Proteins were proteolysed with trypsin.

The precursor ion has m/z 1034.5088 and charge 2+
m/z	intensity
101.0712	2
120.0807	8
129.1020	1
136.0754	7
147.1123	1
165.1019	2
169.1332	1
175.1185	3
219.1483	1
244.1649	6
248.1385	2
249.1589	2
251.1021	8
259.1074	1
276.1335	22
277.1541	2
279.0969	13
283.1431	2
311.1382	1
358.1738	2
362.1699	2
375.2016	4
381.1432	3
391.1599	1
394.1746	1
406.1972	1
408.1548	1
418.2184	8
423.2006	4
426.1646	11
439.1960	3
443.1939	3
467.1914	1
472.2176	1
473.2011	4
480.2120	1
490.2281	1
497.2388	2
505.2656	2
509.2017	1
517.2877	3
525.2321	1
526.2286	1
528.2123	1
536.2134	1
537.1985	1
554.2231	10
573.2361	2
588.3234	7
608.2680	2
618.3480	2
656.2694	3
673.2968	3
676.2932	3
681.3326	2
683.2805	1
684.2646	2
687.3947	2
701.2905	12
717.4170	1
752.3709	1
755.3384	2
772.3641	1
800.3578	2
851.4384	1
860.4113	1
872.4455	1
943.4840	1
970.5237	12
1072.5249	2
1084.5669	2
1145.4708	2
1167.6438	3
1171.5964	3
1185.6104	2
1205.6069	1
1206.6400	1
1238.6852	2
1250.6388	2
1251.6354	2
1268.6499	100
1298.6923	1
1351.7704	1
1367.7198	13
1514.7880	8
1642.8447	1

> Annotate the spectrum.
175.1185: y1, 418.2184: y3, 517.2877: y4, 588.3234: y5, 687.3947: y6, 970.5237: y8, 1084.5669: y9, 1171.5964: y10, 1268.6499: y11, 1367.7198: y12, 1514.7880: y13, 1642.8447: y14, 279.0969: b2, 426.1646: b3, 554.2231: b4, 701.2905: b5, 800.3578: b6, 1250.6388: y11-18, 408.1548: b3-18, 536.2134: b4-18, 537.1985: b4-17, 683.2805: b5-18, 684.2646: b5-17, 251.1021: a2, 526.2286: a4, 673.2968: a5, 772.3641: a6, 248.1385: internal FQ-28, 276.1335: internal FQ, 283.1431: internal YF-28, 311.1382: internal YF, 375.2016: internal QFV, 423.2006: internal FQF, 439.1960: internal YFQ, 681.3326: internal PSNPWV, 101.0712: immonium Q, 120.0807: immonium F, 136.0754: immonium Y, 1251.6354: y11-18 M+1

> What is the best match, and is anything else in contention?
DYFQFVPSNPWVAVGWR
Assignment confidence: 0.99

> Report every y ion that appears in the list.
y1, y3, y4, y5, y6, y8, y9, y10, y11, y12, y13 and y14.

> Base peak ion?
m/z 1268.6499 is assigned as y11, that is, the last 11 residues (PSNPWVAVGWR), charge 1+.

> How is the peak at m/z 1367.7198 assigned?
Assignment for m/z 1367.7198: y12, i.e. the last 12 residues (VPSNPWVAVGWR), charge 1+.